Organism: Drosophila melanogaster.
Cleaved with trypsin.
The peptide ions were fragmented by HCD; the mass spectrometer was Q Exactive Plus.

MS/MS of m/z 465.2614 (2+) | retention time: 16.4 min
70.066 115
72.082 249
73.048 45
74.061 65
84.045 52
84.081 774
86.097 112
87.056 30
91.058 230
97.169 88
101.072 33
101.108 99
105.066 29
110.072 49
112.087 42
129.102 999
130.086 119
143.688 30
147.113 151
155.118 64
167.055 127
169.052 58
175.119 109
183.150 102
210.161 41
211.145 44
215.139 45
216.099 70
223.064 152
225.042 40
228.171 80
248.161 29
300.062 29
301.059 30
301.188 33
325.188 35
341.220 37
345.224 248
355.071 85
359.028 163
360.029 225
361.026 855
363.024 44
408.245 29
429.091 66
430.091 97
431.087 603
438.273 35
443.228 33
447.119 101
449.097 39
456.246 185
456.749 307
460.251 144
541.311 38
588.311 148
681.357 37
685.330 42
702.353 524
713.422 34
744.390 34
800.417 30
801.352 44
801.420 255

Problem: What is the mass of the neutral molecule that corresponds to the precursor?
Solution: The expression (m/z − 1.00728) × 2 evaluates to 928.508 Da.

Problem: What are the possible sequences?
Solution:
#1 KVNGAN[Deamidated]GIR - 99%

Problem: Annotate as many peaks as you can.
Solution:
175.119  y1
345.224  y3
460.251  y4
588.311  y6
702.353  y7
801.420  y8
228.171  b2
443.228  y4-NH3
685.330  y7-NH3
210.161  b2-H2O
211.145  b2-NH3
325.188  b3-NH3
101.108  a1
456.749  p-NH3 2+
72.082  V immonium
84.081  K-NH3 immonium
86.097  L/I immonium
87.056  N immonium
112.087  R-NH3 immonium

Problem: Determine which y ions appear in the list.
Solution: y1, y3, y4, y6, y7 and y8.